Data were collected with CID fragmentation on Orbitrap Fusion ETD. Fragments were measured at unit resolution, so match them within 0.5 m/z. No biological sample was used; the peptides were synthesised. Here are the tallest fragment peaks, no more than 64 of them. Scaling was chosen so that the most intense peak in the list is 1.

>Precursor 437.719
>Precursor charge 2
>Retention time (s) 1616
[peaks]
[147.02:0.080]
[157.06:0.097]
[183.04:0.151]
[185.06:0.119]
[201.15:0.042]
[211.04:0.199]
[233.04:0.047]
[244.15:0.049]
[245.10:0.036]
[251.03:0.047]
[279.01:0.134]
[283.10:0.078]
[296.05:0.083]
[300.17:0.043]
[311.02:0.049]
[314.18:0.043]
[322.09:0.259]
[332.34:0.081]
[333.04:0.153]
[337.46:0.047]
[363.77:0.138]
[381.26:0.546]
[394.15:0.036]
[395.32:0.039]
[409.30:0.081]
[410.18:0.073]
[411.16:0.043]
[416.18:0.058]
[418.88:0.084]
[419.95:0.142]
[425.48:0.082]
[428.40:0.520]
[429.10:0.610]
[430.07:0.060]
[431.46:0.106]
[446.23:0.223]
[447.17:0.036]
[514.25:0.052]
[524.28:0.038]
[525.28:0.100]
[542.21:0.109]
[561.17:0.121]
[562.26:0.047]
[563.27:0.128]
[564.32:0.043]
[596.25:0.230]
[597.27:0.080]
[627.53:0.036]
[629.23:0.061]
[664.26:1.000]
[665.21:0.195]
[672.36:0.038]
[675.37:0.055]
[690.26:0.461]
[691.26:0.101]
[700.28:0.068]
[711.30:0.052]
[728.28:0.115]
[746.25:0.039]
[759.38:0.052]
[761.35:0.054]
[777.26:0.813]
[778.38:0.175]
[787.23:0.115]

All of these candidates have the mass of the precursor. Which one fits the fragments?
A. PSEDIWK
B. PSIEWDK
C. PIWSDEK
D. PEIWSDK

A fits best.

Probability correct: 0.99
Peaks accounted for: 777.26: y6, 428.40: p-H2O 2+, 690.26: y5, 446.23: y3, 778.38: y6 isotope, 333.04: y2, 561.17: y4, 185.06: b2, 728.28: b6, 542.21: b5, 691.26: y5 isotope, 157.06: a2, 296.05: b3-H2O, 147.02: y1, 700.28: a6, 759.38: y6-H2O, 562.26: y4 isotope, 314.18: b3, 672.36: y5-H2O, 447.17: y3 isotope